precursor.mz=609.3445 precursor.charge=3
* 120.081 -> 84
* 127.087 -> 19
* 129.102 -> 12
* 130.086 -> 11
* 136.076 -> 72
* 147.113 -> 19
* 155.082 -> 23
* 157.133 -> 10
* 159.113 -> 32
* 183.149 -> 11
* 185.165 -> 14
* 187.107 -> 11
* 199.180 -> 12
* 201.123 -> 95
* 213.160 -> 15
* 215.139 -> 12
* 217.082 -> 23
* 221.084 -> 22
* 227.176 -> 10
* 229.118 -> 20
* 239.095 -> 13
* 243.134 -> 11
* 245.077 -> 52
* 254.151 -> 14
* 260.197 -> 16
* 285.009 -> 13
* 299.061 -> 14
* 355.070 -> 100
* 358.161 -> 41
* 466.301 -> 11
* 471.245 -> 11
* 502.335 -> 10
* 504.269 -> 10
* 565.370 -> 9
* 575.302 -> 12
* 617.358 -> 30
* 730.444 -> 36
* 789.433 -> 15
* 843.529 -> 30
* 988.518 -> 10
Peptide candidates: {"GPVLVVLETETLDEAIK": "99%"}
Monoisotopic mass: 1825.0084 Da | Precursor error: +1.8 ppm | Share of listed intensity explained: 16% | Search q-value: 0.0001 | From protein: Methylmalonate-semialdehyde/malonate-semialdehyde dehydrogenase [acylating], mitochondrial (Aldh6a1, Q9EQ20) | Residues: 420-436 | Organism: Mus musculus | Peptide ends: one end was not made by the enzyme
Fragment assignments:
a2	127.087
y1-H2O	129.102
y1-NH3	130.086
y1	147.113
b2	155.082
b3	254.151
y2	260.197
b5	466.301
b6	565.370
y5	575.302
y7	789.433

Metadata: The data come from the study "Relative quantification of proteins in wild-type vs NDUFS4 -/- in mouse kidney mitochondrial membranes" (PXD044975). Origin (species): Mus musculus. Kidney mitochondrial membranes (20 µg) digested with trypsin in 0.5% deoxycholate for 48 h; deoxycholate removed by ethyl acetate extraction; nano C18 reverse-phase LC, 84 min gradient; Q Exactive Plus, HCD top-10 DDA, label-free. Conditions of this sample: material: kidney mitochondrial membranes; genotype: Ndufs4 knockout (-/-); health: Leigh syndrome model; time: age 4-5 weeks. The peptides result from digestion with trypsin. MS/MS fragmentation: HCD.